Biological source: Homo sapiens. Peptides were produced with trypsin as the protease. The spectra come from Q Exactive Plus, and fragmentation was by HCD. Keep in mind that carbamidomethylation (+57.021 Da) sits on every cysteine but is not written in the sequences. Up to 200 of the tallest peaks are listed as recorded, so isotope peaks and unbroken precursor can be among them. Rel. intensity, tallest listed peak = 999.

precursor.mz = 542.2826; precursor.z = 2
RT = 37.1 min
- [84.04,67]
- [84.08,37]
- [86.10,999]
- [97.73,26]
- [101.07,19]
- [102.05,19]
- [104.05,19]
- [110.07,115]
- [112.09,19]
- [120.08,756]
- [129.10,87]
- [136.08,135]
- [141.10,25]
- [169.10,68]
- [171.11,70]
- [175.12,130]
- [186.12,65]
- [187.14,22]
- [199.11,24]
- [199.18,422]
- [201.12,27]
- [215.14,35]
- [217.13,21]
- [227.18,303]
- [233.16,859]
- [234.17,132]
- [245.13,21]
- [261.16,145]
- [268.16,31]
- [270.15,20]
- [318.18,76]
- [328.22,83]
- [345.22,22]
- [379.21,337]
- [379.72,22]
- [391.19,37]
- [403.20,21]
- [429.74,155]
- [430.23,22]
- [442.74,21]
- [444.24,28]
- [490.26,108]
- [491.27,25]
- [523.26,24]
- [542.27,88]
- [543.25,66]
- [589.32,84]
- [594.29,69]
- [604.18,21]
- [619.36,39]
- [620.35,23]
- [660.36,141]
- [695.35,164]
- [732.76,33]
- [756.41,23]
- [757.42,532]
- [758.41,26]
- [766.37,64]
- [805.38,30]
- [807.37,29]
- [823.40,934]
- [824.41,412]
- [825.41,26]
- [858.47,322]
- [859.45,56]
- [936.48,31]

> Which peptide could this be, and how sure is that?
FIGATANFSR
ID confidence: 0.99

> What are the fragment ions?
imm(L/I) = 86.10; imm(R-NH3) = 112.09; imm(F) = 120.08; internal-IG = 171.11; y1+ = 175.12; a2+ = 233.16; a2+ iso1 = 234.17; y2-NH3+ = 245.13; b2+ = 261.16; b3+ = 318.18; y8-H2O++ = 403.20; b5+ = 490.26; b5+ iso1 = 491.27; y4+ = 523.26; y5+ = 594.29; y6+ = 695.35; y7+ = 766.37; b8-NH3+ = 805.38; y8+ = 823.40; y8+ iso1 = 824.41; y8+ iso2 = 825.41; y9+ = 936.48

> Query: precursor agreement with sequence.
The expected m/z is 542.2827, making the error -0.2 ppm.

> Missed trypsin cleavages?
Zero.

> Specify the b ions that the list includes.
b2, b3 and b5.